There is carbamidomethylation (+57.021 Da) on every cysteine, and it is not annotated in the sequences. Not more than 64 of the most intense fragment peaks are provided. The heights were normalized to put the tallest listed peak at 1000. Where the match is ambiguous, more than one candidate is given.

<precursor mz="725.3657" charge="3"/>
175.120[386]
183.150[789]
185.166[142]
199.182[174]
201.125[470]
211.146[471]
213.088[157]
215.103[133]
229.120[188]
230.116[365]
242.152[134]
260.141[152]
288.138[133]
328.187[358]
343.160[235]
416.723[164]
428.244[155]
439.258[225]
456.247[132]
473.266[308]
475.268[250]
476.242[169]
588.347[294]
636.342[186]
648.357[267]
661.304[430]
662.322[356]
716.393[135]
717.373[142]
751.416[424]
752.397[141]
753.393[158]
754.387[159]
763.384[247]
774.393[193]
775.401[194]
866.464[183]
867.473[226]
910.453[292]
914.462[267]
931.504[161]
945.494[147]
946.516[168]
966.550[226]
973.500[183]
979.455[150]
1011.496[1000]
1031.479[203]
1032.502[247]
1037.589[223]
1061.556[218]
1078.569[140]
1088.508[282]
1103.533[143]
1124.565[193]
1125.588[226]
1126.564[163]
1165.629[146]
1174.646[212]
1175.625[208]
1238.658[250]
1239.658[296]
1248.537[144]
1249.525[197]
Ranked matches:
1. TWGPPFVGTESTYYLSVNR, 90%
Chemical formula: C101H144N24O30 | Error: +12.5 ppm | Cleavages seen: 6 of 18 | Protein: Succinyl-CoA:glutarate CoA-transferase (SUGCT, Q9HAC7) | Residues: 83-101 | Organism: Homo sapiens | Residues whose order the peaks leave open: T1-W2, G3-T12, S16-N18
Annotation:
y1 175.120
a2 260.141
b2 288.138
y4 475.268
y5 588.347
y6 751.416
y7 914.462

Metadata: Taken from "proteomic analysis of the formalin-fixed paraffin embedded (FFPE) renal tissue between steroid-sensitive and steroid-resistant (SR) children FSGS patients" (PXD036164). The sample derives from Homo sapiens. The sample: material: kidney biopsy, formalin-fixed paraffin-embedded; clinical group: focal segmental glomerulosclerosis (children). The protein sample was treated with trypsin for digestion. Acquisition: HCD on Q Exactive HF.